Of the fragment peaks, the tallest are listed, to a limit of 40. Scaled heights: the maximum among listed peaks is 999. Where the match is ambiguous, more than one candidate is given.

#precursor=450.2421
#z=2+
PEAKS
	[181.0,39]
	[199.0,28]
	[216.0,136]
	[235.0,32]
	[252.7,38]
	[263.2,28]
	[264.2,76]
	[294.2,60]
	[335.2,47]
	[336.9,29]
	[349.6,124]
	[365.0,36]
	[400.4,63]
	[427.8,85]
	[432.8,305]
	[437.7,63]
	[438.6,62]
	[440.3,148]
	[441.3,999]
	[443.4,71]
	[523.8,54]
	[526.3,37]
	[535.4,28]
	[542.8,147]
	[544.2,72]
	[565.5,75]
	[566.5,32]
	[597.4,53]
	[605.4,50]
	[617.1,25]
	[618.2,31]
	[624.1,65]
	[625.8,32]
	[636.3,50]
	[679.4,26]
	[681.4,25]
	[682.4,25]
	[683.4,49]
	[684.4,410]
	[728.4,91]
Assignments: 264.2 [y2], 526.3 [y4], 597.4 [y5], 684.4 [y6], 216.0 [b2], 636.3 [b6], 199.0 [b2-NH3], 618.2 [b6-H2O], 441.3 [p-H2O++]
Rank 1: SQSAFDLK(+4) 0.98
Mods: a SILAC label on K8; Elemental formula: C39H58[2H]4N10O14; Monoisotopic mass: 898.4698 Da; Precursor error: -0.2 ppm; Cleavages seen: 4 of 7; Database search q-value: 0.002

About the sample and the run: This one is from Homo sapiens. Affinity purification of GFP-tagged H/ACA RNP proteins (NAF1, NHP2, GAR1) from inducible HEK293 cells with SILAC labelling against control cells without the tagged protein. The aim is to map the interactome and the assembly intermediates of box H/ACA RNPs. Sample conditions: strain: Flp-In T-REx 293; material: cells; time: 3 h induction. Proteins were cut into peptides with trypsin. What were the spectra measured on? LTQ Orbitrap Elite. The fragment scans are low resolution (about ±0.5 m/z).